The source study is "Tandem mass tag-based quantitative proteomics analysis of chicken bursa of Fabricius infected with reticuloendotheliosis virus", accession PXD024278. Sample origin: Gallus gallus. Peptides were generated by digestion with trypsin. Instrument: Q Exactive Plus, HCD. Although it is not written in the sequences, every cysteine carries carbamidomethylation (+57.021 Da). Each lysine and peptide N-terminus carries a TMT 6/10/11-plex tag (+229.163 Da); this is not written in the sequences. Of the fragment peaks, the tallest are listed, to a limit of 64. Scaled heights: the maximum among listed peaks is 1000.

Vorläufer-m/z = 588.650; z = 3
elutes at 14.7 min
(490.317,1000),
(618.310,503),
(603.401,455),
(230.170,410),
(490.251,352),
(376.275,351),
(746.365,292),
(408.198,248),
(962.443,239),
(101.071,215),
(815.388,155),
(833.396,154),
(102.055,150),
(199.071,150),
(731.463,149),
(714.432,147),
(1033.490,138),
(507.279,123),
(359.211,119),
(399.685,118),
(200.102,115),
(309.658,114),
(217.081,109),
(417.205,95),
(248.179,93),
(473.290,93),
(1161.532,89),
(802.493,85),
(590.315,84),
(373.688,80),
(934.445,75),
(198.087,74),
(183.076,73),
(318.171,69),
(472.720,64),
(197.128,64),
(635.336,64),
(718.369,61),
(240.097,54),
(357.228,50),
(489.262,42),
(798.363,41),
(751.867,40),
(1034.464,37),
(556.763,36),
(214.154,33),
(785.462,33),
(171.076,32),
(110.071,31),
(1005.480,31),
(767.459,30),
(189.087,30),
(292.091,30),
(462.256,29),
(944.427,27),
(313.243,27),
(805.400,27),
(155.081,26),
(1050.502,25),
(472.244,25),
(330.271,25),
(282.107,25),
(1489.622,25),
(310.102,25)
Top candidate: EMQQSEAQINK
Estimated confidence: 0.99
Modifications: only the fixed ones; Explained intensity: 75%; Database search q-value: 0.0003; Observed mass: 1762.928 Da; Order not fixed by the main ion series: none
Annotated peaks:
(490.317,1000) = y_2,
(618.310,503) = b_3,
(603.401,455) = y_3,
(230.170,410) = intact tag,
(490.251,352) = b_2,
(376.275,351) = y_1,
(746.365,292) = b_4,
(408.198,248) = none,
(962.443,239) = b_6,
(101.071,215) = imm. Q,
(815.388,155) = b_5-H2O,
(833.396,154) = b_5,
(102.055,150) = imm. E,
(199.071,150) = int SE-H2O,
(731.463,149) = y_4,
(714.432,147) = y_4-NH3,
(1033.490,138) = b_7,
(507.279,123) = none,
(359.211,119) = b_1,
(399.685,118) = none,
(200.102,115) = int AQ,
(309.658,114) = none,
(217.081,109) = int SE,
(417.205,95) = none,
(248.179,93) = none,
(473.290,93) = y_2-NH3,
(1161.532,89) = b_8,
(802.493,85) = y_5,
(590.315,84) = a_3,
(373.688,80) = none,
(934.445,75) = a_6,
(198.087,74) = none,
(183.076,73) = none,
(318.171,69) = none,
(472.720,64) = none,
(197.128,64) = none,
(635.336,64) = none,
(718.369,61) = a_4,
(240.097,54) = none,
(357.228,50) = none,
(489.262,42) = none,
(798.363,41) = none,
(751.867,40) = none,
(1034.464,37) = none,
(556.763,36) = none,
(214.154,33) = none,
(785.462,33) = y_5-NH3,
(171.076,32) = none,
(110.071,31) = none,
(1005.480,31) = a_7,
(767.459,30) = none,
(189.087,30) = int SE-CO,
(292.091,30) = none,
(462.256,29) = a_2,
(944.427,27) = b_6-H2O,
(313.243,27) = none,
(805.400,27) = a_5,
(155.081,26) = none,
(1050.502,25) = none,
(472.244,25) = b_2-H2O,
(330.271,25) = none,
(282.107,25) = none,
(1489.622,25) = none,
(310.102,25) = none